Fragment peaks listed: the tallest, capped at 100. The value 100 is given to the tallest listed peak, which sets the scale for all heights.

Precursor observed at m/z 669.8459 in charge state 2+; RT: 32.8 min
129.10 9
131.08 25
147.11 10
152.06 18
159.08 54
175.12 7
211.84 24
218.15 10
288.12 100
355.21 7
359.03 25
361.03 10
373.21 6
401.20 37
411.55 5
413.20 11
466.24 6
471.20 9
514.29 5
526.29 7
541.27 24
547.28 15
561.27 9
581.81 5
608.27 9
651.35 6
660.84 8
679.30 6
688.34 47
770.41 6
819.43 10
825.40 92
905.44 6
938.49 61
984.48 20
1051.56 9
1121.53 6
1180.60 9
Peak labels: 147.11 -> y1, 218.15 -> y2, 355.21 -> y3, 541.27 -> y5, 688.34 -> y6, 825.40 -> y7, 413.20 -> y7 2+, 938.49 -> y8, 1051.56 -> y9, 526.29 -> y9 2+, 1180.60 -> y10, 159.08 -> b2, 288.12 -> b3, 401.20 -> b4, 514.29 -> b5, 651.35 -> b6, 984.48 -> b9, 1121.53 -> b10, 561.27 -> b10 2+, 129.10 -> y1-H2O, 466.24 -> y4-H2O, 581.81 -> y10-H2O 2+, 131.08 -> a2, 373.21 -> a4, 660.84 -> p-H2O 2+, 471.20 -> int. HFGE
Proposed sequence: SAEILHFGEHAK [0.99]
Modified residues: none
Chemical formula: C60H91N17O18
Precursor error: +3.3 ppm
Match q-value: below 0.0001
Source protein: Dihydrolipoyl dehydrogenase (lpdA-1, Q57D13)
Location: 56-67
Species: Brucella abortus
Precursor neutral mass: 1337.677 Da

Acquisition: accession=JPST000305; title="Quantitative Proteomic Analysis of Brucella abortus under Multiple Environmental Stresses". The material is from Brucella abortus. Sample details: strain: 104-M; material: cells. The peptides come from proteins digested with trypsin. Instrument for these spectra: Q Exactive.